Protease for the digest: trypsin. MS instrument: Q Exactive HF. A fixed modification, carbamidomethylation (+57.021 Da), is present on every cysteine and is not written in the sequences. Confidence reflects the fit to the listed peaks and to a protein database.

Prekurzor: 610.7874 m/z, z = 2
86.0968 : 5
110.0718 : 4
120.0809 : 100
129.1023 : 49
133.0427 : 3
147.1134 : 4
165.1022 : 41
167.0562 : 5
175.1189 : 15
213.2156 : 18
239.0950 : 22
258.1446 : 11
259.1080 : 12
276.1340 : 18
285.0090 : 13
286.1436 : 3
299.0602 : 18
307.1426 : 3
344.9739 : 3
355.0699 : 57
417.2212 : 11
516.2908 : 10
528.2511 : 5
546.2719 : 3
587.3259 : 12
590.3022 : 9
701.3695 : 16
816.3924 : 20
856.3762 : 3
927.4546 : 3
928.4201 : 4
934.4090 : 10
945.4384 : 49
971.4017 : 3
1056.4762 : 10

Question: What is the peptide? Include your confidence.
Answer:
* FQEDNAVNQR [0.99]

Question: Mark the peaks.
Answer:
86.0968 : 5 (?)
110.0718 : 4 (?)
120.0809 : 100 (F immonium)
129.1023 : 49 (?)
133.0427 : 3 (?)
147.1134 : 4 (?)
165.1022 : 41 (?)
167.0562 : 5 (?)
175.1189 : 15 (y1)
213.2156 : 18 (?)
239.0950 : 22 (?)
258.1446 : 11 (?)
259.1080 : 12 (b2-NH3)
276.1340 : 18 (b2)
285.0090 : 13 (?)
286.1436 : 3 (?)
299.0602 : 18 (?)
307.1426 : 3 (?)
344.9739 : 3 (?)
355.0699 : 57 (?)
417.2212 : 11 (y3)
516.2908 : 10 (y4)
528.2511 : 5 (y9-H2O(2+))
546.2719 : 3 (?)
587.3259 : 12 (y5)
590.3022 : 9 (?)
701.3695 : 16 (y6)
816.3924 : 20 (y7)
856.3762 : 3 (?)
927.4546 : 3 (?)
928.4201 : 4 (y8-NH3)
934.4090 : 10 (?)
945.4384 : 49 (y8)
971.4017 : 3 (?)
1056.4762 : 10 (y9-NH3)